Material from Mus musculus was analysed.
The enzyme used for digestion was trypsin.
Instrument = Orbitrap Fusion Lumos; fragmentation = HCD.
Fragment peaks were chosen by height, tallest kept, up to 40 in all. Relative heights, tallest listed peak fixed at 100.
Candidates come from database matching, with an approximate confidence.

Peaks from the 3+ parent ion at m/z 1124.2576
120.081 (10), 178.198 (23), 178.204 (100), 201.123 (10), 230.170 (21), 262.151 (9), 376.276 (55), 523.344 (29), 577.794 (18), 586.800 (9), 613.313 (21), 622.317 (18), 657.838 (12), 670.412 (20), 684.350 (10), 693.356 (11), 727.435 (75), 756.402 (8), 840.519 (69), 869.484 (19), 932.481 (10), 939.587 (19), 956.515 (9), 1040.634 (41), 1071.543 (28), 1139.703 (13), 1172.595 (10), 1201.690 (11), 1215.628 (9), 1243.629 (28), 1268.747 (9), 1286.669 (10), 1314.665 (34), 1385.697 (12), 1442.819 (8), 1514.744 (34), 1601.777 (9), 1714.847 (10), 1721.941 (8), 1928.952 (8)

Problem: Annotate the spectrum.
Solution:
mz,ion
376.276,y1 +K(tmt)
523.344,y2 +F
670.412,y3 +F
727.435,y4 +G
840.519,y5 +I
939.587,y6 +V
1040.634,y7 +T
1139.703,y8 +V
1268.747,y9 +E
1442.819,y11 +SS
756.402,b8
869.484,b9 +L
956.515,b10 +S
1071.543,b11 +D
1172.595,b12 +T
586.800,b12(2+)
1243.629,b13 +A
622.317,b13(2+)
1314.665,b14 +A
657.838,b14(2+)
1385.697,b15 +A
693.356,b15(2+)
1514.744,b16 +E
1601.777,b17 +S
1714.847,b18 +L
1928.952,b20 +VD
577.794,b12-H2O(2+)
613.313,b13-H2O(2+)
684.350,b15-H2O(2+)
1215.628,a13
1286.669,a14
201.123,internal LS
120.081,immonium F
230.170,whole tag

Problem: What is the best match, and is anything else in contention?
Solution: RTGPAATTLSDTAAAESLVDSSEVTVIGFFK(tmt) (prob. 99%)

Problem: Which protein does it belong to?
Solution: Protein disulfide-isomerase (P4hb, P09103), residues 134 to 164.

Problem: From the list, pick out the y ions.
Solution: y1, y2, y3, y4, y5, y6, y7, y8, y9 and y11.

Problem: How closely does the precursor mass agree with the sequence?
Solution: The computed m/z is 1124.2575; the error is therefore +0.1 ppm.

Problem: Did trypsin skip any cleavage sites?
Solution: 1 missed: after R1.